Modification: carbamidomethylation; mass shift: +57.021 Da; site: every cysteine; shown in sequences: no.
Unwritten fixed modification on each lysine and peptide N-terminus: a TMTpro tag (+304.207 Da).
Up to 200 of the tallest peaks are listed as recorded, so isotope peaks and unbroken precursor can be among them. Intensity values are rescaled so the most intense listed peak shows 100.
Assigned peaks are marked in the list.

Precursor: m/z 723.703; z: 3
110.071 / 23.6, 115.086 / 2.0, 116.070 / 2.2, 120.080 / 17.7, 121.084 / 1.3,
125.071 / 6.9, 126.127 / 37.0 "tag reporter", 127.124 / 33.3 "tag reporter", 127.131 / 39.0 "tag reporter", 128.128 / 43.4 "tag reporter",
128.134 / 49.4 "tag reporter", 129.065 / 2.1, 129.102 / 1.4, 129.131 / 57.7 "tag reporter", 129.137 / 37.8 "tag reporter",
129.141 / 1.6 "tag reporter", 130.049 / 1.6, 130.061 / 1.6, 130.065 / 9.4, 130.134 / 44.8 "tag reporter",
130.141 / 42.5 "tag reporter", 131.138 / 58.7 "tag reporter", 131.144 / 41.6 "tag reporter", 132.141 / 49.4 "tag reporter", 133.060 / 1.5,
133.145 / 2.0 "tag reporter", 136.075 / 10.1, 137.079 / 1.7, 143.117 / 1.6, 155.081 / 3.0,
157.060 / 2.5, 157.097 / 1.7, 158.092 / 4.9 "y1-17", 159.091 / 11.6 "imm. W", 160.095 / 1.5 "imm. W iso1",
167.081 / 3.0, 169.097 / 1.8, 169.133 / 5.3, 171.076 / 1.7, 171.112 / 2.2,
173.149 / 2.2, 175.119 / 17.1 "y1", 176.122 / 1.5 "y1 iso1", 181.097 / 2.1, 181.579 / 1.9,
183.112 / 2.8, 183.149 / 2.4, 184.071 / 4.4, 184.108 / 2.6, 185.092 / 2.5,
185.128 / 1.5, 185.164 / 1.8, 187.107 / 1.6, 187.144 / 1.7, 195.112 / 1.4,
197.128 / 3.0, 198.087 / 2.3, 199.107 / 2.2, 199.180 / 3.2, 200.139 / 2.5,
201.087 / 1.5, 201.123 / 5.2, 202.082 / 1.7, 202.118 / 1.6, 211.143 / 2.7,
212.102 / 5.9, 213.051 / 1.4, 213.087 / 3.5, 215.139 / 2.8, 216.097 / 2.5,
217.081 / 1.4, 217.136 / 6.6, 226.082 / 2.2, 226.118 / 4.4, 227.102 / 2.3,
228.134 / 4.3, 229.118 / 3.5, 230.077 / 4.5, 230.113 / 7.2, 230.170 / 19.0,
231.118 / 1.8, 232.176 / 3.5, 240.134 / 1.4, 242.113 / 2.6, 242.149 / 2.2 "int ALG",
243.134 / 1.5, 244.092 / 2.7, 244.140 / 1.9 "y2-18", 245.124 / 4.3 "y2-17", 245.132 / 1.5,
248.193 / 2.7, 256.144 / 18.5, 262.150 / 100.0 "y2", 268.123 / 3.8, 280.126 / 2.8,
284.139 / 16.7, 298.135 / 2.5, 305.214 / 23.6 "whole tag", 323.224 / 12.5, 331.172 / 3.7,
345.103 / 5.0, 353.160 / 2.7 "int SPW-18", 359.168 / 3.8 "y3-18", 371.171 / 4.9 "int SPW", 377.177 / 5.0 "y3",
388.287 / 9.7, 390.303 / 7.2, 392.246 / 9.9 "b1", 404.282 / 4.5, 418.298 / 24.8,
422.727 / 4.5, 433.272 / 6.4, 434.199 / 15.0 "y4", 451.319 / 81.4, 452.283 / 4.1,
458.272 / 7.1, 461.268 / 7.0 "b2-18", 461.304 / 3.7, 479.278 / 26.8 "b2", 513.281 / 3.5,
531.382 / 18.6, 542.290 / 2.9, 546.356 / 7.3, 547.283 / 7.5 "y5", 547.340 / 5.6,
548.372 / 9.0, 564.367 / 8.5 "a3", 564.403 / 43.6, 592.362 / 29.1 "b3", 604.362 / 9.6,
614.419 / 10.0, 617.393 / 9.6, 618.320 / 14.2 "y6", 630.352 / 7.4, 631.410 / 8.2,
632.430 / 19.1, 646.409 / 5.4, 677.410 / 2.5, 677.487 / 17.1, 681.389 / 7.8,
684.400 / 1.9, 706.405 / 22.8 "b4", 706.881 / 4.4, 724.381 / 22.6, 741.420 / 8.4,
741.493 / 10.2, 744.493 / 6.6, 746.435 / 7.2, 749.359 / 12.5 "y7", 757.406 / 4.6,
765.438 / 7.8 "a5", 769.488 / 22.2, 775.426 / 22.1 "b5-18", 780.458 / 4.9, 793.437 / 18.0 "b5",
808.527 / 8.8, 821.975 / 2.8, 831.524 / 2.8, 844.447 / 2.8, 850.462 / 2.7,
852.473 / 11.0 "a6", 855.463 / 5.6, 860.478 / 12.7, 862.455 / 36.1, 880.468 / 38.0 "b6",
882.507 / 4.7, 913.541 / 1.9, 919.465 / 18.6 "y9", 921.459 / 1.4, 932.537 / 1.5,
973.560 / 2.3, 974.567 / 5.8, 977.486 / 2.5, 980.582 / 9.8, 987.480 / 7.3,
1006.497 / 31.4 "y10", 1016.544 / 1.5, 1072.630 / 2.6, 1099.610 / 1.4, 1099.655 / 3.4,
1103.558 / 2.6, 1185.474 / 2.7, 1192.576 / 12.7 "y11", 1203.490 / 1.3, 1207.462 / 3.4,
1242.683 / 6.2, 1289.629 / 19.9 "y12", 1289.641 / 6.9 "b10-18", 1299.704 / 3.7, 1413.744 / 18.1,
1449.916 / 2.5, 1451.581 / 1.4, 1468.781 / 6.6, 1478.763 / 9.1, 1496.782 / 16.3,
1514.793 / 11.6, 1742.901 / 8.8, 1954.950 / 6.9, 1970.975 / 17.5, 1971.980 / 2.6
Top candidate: SSLNSSPWSGLMALGN[+0.9840]SR
Match confidence: very high, 99%
Next best: none found
Modified residues: deamidation on N16 | Bonds covered: 16 of 17 | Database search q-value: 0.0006 | Protein: Dolichyl-diphosphooligosaccharide--protein glycosyltransferase subunit STT3B (Stt3b, Q3TDQ1) | Location: 13-30 | Protein's organism: Mus musculus | Order not fixed by the main ion series: G10-L11

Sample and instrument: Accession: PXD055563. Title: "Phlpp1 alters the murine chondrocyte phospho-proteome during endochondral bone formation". The biological source of the sample is Mus musculus. Conditions of this sample: material: chondrocytes; extract: total protein (unenriched); fraction: 01. Peptides were produced with trypsin as the protease. Spectrometer: Orbitrap Fusion Lumos.